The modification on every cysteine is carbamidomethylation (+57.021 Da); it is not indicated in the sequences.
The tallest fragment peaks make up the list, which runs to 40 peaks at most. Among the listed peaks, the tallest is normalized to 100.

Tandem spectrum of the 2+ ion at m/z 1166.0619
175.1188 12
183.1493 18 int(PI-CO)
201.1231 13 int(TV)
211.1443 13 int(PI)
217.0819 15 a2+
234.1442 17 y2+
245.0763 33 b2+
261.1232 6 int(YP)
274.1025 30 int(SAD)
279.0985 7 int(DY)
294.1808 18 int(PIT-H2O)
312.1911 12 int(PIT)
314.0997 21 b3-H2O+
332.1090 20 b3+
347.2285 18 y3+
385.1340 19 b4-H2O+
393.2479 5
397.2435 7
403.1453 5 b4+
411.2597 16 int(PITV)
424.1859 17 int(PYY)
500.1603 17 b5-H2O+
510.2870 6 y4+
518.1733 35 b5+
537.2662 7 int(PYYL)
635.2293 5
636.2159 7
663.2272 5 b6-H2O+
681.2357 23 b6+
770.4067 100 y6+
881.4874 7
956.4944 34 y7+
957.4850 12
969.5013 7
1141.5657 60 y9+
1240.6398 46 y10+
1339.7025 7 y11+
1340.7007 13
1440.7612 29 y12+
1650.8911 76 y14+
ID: DESADYPITVVGQWPYYLSK (very strong, 99%)
Elemental formula: C109H155N23O34; Calculated monoisotopic mass: 2330.1107 Da; Precursor mass error: -0.6 ppm; Intensity explained: 91%; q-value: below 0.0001; Species: Myxococcus xanthus; Stretches of unproven order: D1-E2, P7-I8, G12-Q13, P15-Y16, S19-K20

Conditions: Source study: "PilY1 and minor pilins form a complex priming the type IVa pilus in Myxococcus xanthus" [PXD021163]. Source species: Myxococcus xanthus DK 1622. Digestion of the proteins employed trypsin. Instrument used: Q Exactive.